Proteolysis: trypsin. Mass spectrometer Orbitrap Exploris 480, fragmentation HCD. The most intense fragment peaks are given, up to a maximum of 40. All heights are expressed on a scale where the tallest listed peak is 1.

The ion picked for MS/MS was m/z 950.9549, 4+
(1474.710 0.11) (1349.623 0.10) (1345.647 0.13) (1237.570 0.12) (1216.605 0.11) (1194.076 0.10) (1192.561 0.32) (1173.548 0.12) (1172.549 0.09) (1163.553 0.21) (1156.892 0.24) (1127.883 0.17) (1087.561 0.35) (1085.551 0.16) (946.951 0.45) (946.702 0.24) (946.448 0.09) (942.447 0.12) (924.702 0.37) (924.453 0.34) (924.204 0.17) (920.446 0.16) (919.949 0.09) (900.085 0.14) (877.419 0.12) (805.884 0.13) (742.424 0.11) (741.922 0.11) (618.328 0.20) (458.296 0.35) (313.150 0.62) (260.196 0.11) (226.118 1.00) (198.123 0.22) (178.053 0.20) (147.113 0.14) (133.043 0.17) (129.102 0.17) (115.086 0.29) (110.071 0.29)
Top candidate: PQSPQQRPP[Oxidation]LLQQC[Carbamidomethyl]C[Carbamidomethyl]NELHQEEPLC[Carbamidomethyl]VC[Carbamidomethyl]PTLK - very low, 10%; alternatively PQSP[Oxidation]QQRPPLLQQC[Carbamidomethyl]C[Carbamidomethyl]NELHQEEPLC[Carbamidomethyl]VC[Carbamidomethyl]PTLK - very low, 10%; alternatively PQSPQQRP[Oxidation]PLLQQC[Carbamidomethyl]C[Carbamidomethyl]NELHQEEPLC[Carbamidomethyl]VC[Carbamidomethyl]PTLK - very low, 10%; alternatively none of these - medium, 70%
Peaks accounted for, assuming the first: 110.071 = immonium H | 129.102 = y1-H2O | 133.043 = immonium C(cam) | 147.113 = y1 | 198.123 = a2 | 226.118 = b2 | 260.196 = y2 | 313.150 = b3 | 458.296 = y4 | 618.328 = y5 | 805.884 = y13++ | 877.419 = y7 | 946.448 = p-H2O++++ | 946.702 = p-NH3++++ | 946.951 = p-NH3++++ isotope | 1087.561 = y9 | 1163.553 = y28+++ | 1192.561 = y29+++ | 1216.605 = y10 | 1345.647 = y11